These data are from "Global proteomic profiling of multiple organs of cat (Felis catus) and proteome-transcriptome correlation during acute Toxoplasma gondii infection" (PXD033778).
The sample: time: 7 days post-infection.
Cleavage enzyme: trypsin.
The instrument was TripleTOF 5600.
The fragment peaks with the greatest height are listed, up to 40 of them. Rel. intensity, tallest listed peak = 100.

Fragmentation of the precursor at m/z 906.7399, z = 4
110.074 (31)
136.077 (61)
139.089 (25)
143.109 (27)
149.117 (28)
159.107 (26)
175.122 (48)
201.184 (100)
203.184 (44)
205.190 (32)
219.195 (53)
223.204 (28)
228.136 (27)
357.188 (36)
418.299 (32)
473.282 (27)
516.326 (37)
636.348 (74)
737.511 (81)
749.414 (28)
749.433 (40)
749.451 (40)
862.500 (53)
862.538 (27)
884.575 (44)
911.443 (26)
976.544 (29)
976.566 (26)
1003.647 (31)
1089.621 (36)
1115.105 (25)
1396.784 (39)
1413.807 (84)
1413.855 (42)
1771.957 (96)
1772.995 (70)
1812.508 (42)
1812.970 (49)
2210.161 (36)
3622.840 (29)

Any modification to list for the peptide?
The answer is yes: an iTRAQ 8-plex tag on the N-terminus and an iTRAQ 8-plex tag on K1.

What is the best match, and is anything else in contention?
[+304.2054]-K[+304.2054]FFYSDQNVDSRDPVQLNLLYVQAR
Match confidence: high

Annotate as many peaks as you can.
1771.957	y15+
1413.807	y12+
737.511	b1+
636.348	y5+
136.077	immonium Y
862.500	y7+
175.122	y1+
884.575	b2+
749.433	y6+
1396.784	b6+
516.326	b3++
357.188	y3-NH3+
1089.621	y9+
2210.161	y19-H2O+
1003.647	a3+
473.282	y4+
228.136	internal-VQ
976.566	y8+

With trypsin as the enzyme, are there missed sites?
Yes, 2: after K1 and R12.